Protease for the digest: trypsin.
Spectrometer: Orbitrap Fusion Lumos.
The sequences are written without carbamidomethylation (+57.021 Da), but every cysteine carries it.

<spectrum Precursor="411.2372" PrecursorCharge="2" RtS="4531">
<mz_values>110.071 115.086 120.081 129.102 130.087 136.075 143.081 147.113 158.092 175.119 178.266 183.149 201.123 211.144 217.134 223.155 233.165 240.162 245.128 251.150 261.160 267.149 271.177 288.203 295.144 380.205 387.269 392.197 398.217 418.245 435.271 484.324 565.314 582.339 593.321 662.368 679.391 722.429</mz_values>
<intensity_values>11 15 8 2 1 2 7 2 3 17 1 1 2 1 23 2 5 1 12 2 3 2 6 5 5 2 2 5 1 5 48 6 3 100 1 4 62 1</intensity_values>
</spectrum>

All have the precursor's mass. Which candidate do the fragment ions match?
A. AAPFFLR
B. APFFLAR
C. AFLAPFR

The answer is A, AAPFFLR. Series b and y, matched ions: 6 for A, 1 for B and 1 for C.

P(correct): 0.99
Explained peaks: 582.34 [y(4)], 679.39 [y(5)], 435.27 [y(3)], 217.13 [PF-CO internal], 175.12 [y(1)], 115.09 [a(2)], 245.13 [PF internal], 120.08 [F immonium], 143.08 [b(2)], 271.18 [y(2)-NH3], 392.20 [PFF internal], 233.17 [FL-CO internal], 288.20 [y(2)], 418.25 [y(3)-NH3], 295.14 [FF internal], 662.37 [y(5)-NH3], 565.31 [y(4)-NH3], 261.16 [FL internal], 158.09 [y(1)-NH3], 267.15 [FF-CO internal]
Likely also present: HLFITHPLVR [z=3] - 251.15 [b(2)], 387.27 [y(3)], 398.22 [b(3)], 484.32 [y(4)], 722.43 [y(6)]